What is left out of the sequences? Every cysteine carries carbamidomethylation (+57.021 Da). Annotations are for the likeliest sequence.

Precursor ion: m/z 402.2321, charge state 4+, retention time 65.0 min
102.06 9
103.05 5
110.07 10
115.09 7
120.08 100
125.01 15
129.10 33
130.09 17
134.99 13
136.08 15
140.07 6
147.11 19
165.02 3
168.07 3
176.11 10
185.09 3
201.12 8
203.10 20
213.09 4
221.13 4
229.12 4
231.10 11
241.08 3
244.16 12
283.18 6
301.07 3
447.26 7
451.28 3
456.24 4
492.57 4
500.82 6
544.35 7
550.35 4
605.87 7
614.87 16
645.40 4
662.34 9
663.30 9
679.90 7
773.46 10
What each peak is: 147.11 (y1 +K); 544.35 (y4 +QRI); 645.40 (y5 +T); 773.46 (y6 +Q); 451.28 (y7²⁺ +K); 500.82 (y8²⁺ +V); 550.35 (y9²⁺ +V); 614.87 (y10²⁺ +E); 129.10 (y1-H2O); 130.09 (y1-NH3); 605.87 (y10-H2O²⁺); 221.13 (a2); 201.12 (internal-EV-CO); 203.10 (internal-TE-CO); 213.09 (internal-TE-H2O); 229.12 (internal-EV); 231.10 (internal-TE); 102.06 (imm(E)); 120.08 (imm(F))
Peptide matches: {"FTEEVVKQTQRIK": "almost certain"}
Modifications: none | Elemental formula: C71H120N20O22 | Explained intensity: 65% | Bond coverage: 8 of 12 | Organism: Homo sapiens | Observed mass: 1604.899 Da

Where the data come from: The sample originates from Homo sapiens. Sample conditions: method: Q Exactive, LC-MS/MS. The protein sample was treated with trypsin for digestion. Fragmentation was done with HCD.